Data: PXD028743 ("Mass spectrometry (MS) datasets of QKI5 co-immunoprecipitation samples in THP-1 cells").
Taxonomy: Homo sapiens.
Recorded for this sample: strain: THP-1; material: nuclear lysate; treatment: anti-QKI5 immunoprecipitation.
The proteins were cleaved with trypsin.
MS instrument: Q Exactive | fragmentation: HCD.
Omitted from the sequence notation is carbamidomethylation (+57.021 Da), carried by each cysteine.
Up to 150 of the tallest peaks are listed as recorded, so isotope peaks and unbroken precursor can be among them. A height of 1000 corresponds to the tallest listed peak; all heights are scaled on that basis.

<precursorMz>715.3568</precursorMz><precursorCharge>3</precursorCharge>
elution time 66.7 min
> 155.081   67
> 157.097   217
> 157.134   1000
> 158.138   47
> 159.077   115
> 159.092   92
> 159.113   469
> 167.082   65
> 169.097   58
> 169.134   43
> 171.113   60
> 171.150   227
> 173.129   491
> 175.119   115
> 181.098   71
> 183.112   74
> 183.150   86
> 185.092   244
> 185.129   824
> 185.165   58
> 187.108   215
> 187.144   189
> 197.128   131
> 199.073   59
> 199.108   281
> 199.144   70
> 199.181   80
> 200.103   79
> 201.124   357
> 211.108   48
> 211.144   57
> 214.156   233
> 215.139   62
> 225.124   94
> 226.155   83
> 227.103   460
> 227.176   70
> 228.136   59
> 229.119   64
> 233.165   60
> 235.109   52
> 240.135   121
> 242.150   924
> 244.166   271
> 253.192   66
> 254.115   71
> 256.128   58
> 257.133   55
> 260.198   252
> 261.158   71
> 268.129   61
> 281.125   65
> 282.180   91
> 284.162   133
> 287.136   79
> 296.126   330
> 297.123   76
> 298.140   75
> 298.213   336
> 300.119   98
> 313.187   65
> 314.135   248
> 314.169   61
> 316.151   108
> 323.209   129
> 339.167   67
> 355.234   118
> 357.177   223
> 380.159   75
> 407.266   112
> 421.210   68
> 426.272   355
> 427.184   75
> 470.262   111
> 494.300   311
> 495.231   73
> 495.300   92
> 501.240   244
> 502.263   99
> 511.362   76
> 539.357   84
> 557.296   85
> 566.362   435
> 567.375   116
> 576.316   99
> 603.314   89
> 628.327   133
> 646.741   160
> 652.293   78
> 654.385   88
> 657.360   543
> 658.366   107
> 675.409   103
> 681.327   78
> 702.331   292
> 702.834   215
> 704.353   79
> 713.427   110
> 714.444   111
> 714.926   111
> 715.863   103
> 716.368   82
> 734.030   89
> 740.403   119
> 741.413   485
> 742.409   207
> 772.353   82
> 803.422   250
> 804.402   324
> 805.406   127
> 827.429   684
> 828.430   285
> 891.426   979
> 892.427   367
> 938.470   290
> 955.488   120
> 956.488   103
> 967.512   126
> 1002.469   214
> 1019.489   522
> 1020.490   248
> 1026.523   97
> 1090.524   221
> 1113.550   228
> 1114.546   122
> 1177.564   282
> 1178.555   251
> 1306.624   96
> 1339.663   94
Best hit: AILQLDSPESAQSM[Oxidation]YSFLK
Estimated confidence: 99%
Mods: oxidation on M14
Molecular formula: C95H150N22O32S
Explained intensity: 50%
Source protein: Zinc finger protein 638 (ZNF638, Q14966)
Residues: 1046-1064
Organism: Homo sapiens
Observed mass: 2143.049 Da
Order not shown by the fragments: A1-I2, P8-E9, L18-K19
Fragment matches: 157.134: a_2; 891.426: y_7; 185.129: b_2; 827.429: y_7-CH4SO; 657.360: y_5; 1019.489: y_8; 741.413: b_7; 892.427: y_7 isotope; 426.272: b_4; 298.213: b_3; 296.126: SPE-H2O internal; 804.402: y_6; 494.300: y_4; 702.331: y_12 2+; 828.430: y_7-CH4SO isotope; 1177.564: y_10; 260.198: y_2; 314.135: SPE internal; 1020.490: y_8 isotope; 501.240: y_8-H2O 2+; 357.177: QLD internal; 1090.524: y_9; 702.834: y_12 2+ isotope; 1002.469: y_8-NH3; 805.406: y_6 isotope; 967.512: b_9; 955.488: y_8-CH4SO; 740.403: y_6-CH4SO; 355.234: ILQ internal; 407.266: y_3; 470.262: LQLD internal; 316.151: LDS internal; 658.366: y_5 isotope; 956.488: y_8-CH4SO isotope; 300.119: DSP internal; 1026.523: y_9-CH4SO; 1339.663: y_12-CH4SO; 495.300: y_4 isotope; 654.385: b_6; 539.357: b_5; 287.136: SAQ internal; 511.362: a_5; 298.140: LDS-H2O internal; 158.138: a_2 isotope